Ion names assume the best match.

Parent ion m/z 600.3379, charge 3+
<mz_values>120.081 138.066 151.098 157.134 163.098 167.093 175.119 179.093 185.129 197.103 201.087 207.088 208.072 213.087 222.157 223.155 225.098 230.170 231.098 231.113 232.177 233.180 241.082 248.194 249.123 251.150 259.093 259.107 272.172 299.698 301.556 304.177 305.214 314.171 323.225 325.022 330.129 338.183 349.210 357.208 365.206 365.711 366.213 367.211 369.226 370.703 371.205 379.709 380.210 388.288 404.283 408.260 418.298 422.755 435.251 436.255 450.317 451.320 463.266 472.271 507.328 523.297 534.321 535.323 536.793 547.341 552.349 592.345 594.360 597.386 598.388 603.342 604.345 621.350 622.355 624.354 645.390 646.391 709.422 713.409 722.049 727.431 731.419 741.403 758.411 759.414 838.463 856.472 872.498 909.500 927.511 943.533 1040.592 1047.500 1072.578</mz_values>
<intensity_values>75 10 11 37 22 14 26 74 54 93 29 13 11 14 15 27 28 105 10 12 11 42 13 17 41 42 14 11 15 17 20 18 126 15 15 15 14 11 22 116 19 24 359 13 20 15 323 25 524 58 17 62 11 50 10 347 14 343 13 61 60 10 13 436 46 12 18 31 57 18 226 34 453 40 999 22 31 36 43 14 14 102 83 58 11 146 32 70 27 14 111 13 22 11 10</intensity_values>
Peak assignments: b3+ (622.355); b4++ (380.210); b3-H2O+ (604.345); b2+ (535.323); b1+ (436.255); y1+ (451.320); b4-H2O++ (371.205); y2+ (598.388); b4+ (759.414); cleaved tag (305.214); y5+ (927.511); y3+ (727.431); internal-SH-CO (197.103); a4+ (731.419); immonium F (120.081); y4+ (856.472); a1+ (408.260); b6++ (472.271); a2+ (507.328); b4-H2O+ (741.403); a3+ (594.360); internal-LA (185.129); b7++ (536.793); y3-H2O+ (709.422); internal-HL (251.150); internal-LA-CO (157.134); y4-H2O+ (838.463); internal-AE (201.087); internal-SH (225.098); internal-HL-CO (223.155); b5+ (872.498); y6+ (1040.592); y2++ (299.698); internal-LAE (314.171); internal-AEE (330.129); y5-H2O+ (909.500); internal-EE (259.093); internal-EE-H2O (241.082); b6+ (943.533); internal-SH-H2O (207.088); b6-H2O++ (463.266); internal-SHL (338.183); b7+ (1072.578); internal-EE-CO (231.098)
Shortlist: {"[+304.2071]-MVSHLAEEFK[+304.2071]": "confident, 99%"}
Formula: C69[13C]14H133N15[15N]4O22S | Precursor error: -1.4 ppm | Neutral mass: 1797.992 Da | Order not shown by the fragments: none

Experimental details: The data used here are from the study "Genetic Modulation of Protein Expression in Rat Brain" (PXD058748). Species of origin: Rattus norvegicus. Sample details: material: whole brain. Cleaved with trypsin. Acquired on Orbitrap Fusion with HCD.